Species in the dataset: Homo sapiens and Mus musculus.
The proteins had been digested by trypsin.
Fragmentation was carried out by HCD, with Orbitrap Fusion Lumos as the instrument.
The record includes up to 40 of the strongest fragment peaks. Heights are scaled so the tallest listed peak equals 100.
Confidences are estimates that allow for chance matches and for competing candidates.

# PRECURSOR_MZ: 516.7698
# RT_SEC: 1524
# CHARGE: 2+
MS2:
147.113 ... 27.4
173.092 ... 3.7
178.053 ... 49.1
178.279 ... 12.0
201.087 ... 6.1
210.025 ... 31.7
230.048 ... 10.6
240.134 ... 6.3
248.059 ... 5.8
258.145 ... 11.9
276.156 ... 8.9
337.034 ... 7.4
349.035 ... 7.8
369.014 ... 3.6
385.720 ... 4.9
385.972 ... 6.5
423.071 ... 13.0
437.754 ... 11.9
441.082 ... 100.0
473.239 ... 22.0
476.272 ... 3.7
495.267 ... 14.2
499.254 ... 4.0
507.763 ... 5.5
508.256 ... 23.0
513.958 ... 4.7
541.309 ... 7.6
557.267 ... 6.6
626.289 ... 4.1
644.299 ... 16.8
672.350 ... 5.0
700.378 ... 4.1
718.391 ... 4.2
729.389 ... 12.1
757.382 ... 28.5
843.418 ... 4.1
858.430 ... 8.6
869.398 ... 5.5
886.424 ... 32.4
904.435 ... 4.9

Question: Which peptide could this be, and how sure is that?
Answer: [+43.0058]-DRIESLEK, probability 0.85 or something unlisted, probability 0.15

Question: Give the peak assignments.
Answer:
- 147.113: y(1)
- 258.145: y(2)-H2O
- 276.156: y(2)
- 437.754: y(7)++
- 476.272: y(4)
- 507.763: precursor-H2O++
- 508.256: precursor-NH3++
- 557.267: b(4)
- 626.289: b(5)-H2O
- 644.299: b(5)
- 718.391: y(6)
- 729.389: a(6)
- 757.382: b(6)
- 858.430: a(7)
- 869.398: b(7)-NH3
- 886.424: b(7)